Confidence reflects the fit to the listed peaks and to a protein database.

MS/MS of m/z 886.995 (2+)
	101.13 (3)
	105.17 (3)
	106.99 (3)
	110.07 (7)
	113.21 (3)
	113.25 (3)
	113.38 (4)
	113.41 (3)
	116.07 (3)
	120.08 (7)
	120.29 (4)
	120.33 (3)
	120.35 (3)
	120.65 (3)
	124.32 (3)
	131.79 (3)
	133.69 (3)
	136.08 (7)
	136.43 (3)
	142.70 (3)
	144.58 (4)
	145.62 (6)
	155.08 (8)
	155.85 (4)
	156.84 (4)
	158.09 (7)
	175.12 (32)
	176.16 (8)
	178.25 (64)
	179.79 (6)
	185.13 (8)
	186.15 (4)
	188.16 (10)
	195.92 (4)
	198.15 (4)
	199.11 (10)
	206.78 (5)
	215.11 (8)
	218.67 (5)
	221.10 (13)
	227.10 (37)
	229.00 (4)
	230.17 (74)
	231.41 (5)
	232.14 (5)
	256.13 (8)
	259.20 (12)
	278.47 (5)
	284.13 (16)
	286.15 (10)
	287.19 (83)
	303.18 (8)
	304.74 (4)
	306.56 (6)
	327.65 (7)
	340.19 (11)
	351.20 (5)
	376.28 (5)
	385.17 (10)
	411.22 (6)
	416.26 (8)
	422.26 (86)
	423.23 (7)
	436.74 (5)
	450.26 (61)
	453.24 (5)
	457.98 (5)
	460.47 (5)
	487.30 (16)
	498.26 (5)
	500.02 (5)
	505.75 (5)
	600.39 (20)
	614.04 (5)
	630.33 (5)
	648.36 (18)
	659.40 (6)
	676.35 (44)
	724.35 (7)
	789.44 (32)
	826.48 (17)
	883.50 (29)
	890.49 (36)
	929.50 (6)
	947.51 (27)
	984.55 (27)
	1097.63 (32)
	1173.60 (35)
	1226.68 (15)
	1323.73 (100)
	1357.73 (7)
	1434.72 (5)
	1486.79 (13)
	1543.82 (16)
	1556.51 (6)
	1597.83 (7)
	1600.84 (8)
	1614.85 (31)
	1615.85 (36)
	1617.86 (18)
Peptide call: (+229.16)-GYPELTGPEIALAGR
Match probability: 0.99
Theoretical neutral mass: 1771.9671 Da | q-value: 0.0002 | Source protein: Probable GTP-binding protein EngB (engB, B8FVH0) | Residues: 18-32
Interpreted peaks: y1 175.12 | y2 232.14 | y3 303.18 | y4 416.26 | y5 487.30 | y6 600.39 | y8 826.48 | y9 883.50 | y10 984.55 | y11 1097.63 | y12 1226.68 | y13 1323.73 | y14 1486.79 | b1 287.19 | b2 450.26 | b4 676.35 | b5 789.44 | b6 890.49 | b7 947.51 | b9 1173.60 | b11 1357.73 | y1-17 158.09 | y2-17 215.11 | y3-17 286.15 | b7-18 929.50 | a1 259.20 | a2 422.26 | a4 648.36 | int(GP) 155.08 | int(IA) 185.13 | int(PE-28) 199.11 | int(PE) 227.10 | int(TGP) 256.13 | int(GPE) 284.13 | int(PEL) 340.19 | int(TGPE) 385.17 | int(PEIA) 411.22 | int(PELTG) 498.26 | immonium Y 136.08 | whole tag 230.17

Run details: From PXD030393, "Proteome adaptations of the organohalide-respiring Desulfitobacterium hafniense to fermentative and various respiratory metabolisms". Material from Desulfitobacterium hafniense DCB-2 was analysed. Digest: trypsin. Instrument: Orbitrap Fusion Lumos, HCD.